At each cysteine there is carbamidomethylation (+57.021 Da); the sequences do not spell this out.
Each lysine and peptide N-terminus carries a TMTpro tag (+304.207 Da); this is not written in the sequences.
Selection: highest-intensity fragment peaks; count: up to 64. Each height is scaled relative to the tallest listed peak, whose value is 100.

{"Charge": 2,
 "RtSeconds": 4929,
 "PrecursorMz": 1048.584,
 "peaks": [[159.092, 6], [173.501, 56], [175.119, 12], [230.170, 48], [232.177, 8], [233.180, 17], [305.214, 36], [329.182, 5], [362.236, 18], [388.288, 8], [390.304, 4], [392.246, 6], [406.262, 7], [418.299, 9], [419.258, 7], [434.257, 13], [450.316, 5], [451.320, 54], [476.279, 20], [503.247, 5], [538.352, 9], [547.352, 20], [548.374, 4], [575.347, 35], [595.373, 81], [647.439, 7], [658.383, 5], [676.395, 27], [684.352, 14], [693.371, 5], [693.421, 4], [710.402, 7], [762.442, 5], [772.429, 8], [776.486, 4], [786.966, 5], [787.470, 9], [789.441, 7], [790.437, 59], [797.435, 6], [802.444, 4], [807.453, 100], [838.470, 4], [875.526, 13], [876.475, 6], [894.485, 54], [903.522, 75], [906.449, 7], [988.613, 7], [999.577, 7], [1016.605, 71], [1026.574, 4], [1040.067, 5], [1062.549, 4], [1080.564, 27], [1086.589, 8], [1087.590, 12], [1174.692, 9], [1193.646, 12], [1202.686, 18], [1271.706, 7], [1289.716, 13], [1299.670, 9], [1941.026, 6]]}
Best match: GGGVTNLLWSPDGSK
Estimated probability: 0.99
Modifications: only the fixed ones
Monoisotopic mass: 2095.1559 Da
Intensity explained: 73%
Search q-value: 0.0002
Source protein: Aladin WD repeat nucleoporin (Aaas, A0ABK0LBY3)
Residues: 305-319
Order not fixed by the main ion series: none
Peak annotations: immonium W = 159.092 | cleaved tag = 305.214 | int. TNL = 329.182 | b1 = 362.236 | b2 = 419.258 | y1 = 451.320 | b3 = 476.279 | y2 = 538.352 | a4 = 547.352 | b4 = 575.347 | y3 = 595.373 | b5-18 = 658.383 | b5 = 676.395 | y4-17 = 693.371 | y4 = 710.402 | a6 = 762.442 | b6-18 = 772.429 | y5-18 = 789.441 | b6 = 790.437 | y5 = 807.453 | a7 = 875.526 | y6-18 = 876.475 | y6 = 894.485 | b7 = 903.522 | a8 = 988.613 | b8-17 = 999.577 | b8 = 1016.605 | precursor-17^2 = 1040.067 | y7-18 = 1062.549 | y7 = 1080.564 | a9 = 1174.692 | y8 = 1193.646 | b9 = 1202.686 | b10-18 = 1271.706 | b10 = 1289.716

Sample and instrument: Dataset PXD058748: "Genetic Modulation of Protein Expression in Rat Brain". The sample was obtained from Rattus norvegicus. Digestion protease: trypsin. These are HCD spectra acquired on Orbitrap Fusion.